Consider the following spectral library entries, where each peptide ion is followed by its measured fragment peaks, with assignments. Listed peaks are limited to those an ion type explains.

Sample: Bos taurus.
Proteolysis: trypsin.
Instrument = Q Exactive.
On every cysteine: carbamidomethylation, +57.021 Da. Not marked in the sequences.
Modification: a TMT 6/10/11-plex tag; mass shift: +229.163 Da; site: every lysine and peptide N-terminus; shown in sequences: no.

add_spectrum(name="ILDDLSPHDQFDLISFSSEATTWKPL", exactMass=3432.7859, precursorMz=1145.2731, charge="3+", Mz=[1582.849, 926.482, 886.510, 873.529, 869.947, 868.494, 813.404, 799.472, 772.482, 755.893, 740.297, 686.393, 682.357, 618.326, 586.410, 571.362, 350.146, 343.254, 315.259, 230.170, 159.091, 120.080, 110.071], I=[0.17, 0.13, 0.39, 0.19, 0.37, 0.10, 0.73, 0.15, 0.12, 0.12, 0.13, 0.33, 0.19, 0.29, 0.13, 0.13, 0.16, 0.17, 0.12, 1.00, 0.24, 0.11, 0.14], ion=["y12", "b14++", "b6", "y5", "b13++", "b6-H2O", "b12++", "b5", "y4", "b11++", "int PHDQFD", "b4", "b10++", "b9++", "y3", "b3", "int PHD", "b1", "a1", "whole tag", "immonium W", "immonium F", "immonium H"])
Estimated probability: 0.99